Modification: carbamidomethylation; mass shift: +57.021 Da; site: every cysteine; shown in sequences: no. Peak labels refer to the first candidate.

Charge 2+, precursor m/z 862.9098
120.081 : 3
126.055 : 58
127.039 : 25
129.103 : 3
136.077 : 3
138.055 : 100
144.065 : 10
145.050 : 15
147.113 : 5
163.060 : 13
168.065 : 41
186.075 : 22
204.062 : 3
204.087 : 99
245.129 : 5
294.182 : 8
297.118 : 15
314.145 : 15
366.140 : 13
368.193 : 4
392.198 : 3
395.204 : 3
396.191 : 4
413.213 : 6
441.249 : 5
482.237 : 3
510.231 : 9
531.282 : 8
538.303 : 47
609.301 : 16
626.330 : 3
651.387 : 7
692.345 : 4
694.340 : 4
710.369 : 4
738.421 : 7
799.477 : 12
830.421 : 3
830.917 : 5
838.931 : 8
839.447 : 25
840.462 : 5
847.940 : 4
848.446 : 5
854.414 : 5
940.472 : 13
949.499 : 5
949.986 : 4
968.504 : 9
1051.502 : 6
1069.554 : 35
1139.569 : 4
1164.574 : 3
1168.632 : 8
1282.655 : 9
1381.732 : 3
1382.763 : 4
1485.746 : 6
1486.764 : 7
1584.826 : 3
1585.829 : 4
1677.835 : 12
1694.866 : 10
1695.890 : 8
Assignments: 120.08: imm. F | 129.10: y1-H2O | 136.08: imm. Y | 147.11: y1 | 531.28: y5 | 694.34: y6 | 1051.50: y9 | 1164.57: y10
Assignment: QNGGGFLDEIYPESAK
Confidence: 90%
Other candidates: n/a
Elemental formula: C76H113N19O27 | Precursor error: -0.2 ppm | Backbone bonds with an ion: 5 of 15

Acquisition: The study's record names Lathyrus oleraceus and Aspergillus oryzae RIB40. Conditions of this sample: material: aqueous extract of colonized pea; time: 7 days; medium: whole yellow pea (solid-state fermentation). Proteins were cut into peptides with trypsin. Acquired on Orbitrap Exploris 480.